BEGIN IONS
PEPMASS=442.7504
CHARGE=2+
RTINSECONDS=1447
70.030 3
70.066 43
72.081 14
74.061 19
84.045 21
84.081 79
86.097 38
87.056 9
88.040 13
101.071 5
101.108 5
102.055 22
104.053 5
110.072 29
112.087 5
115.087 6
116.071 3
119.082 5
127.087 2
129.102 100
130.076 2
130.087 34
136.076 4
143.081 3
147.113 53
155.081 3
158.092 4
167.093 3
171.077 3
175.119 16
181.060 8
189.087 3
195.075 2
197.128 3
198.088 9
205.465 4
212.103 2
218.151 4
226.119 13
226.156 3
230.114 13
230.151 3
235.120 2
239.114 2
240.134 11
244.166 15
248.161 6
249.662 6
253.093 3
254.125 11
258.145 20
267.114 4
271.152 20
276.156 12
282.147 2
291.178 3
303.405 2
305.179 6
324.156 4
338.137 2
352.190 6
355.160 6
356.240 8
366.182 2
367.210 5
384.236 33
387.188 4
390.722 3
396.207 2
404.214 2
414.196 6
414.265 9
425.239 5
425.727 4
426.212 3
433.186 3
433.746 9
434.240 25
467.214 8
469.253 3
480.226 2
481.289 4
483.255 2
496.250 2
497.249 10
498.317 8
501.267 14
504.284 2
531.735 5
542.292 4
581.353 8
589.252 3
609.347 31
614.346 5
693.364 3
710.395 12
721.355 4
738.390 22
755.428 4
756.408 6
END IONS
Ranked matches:
- NRIPQEK - confident
Modifications: none
Share of listed intensity explained: 64%
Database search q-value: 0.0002
Source protein: Nuclear speckle splicing regulatory protein 1 (NSRP1, Q9H0G5)
Species: Homo sapiens
Observed mass: 883.486 Da
Order not fixed by the main ion series: N1-R2
Matched peaks: y1-H2O at 129.102; imm. K-NH3 at 84.081; y1 at 147.113; imm. P at 70.066; imm. L/I at 86.097; y1-NH3 at 130.087; b3 at 384.236; b5 at 609.347; prec-NH3^2 at 434.240; imm. E at 102.055; b6 at 738.390; imm. E-H2O at 84.045; y2-H2O at 258.145; b2 at 271.152; y4 at 501.267; y2 at 276.156; a6 at 710.395; b2-NH3 at 254.125; prec-H2O^2 at 433.746; a1 at 87.056; a5 at 581.353; a3 at 356.240; int(PQE) at 355.160; b5^2 at 305.179; imm. Q at 101.071; imm. R-NH3 at 112.087; imm. K at 101.108; b3-NH3 at 367.210; y5 at 614.346; y3-NH3 at 387.188; b4 at 481.289; y3 at 404.214; y4-H2O at 483.255

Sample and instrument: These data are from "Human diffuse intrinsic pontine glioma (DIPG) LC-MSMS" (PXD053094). Material from Homo sapiens was analysed. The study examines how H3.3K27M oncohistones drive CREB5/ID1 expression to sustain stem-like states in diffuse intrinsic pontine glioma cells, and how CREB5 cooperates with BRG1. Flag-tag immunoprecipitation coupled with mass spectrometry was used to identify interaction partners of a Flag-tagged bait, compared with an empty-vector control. Experimental condition: material: anti-Flag immunoprecipitate from whole-cell lysate; extract: Flag affinity pull-down, SDS-PAGE gel bands. Proteins were subjected to digestion with trypsin. Peptides were fragmented with HCD and the spectra were recorded on Q Exactive HF.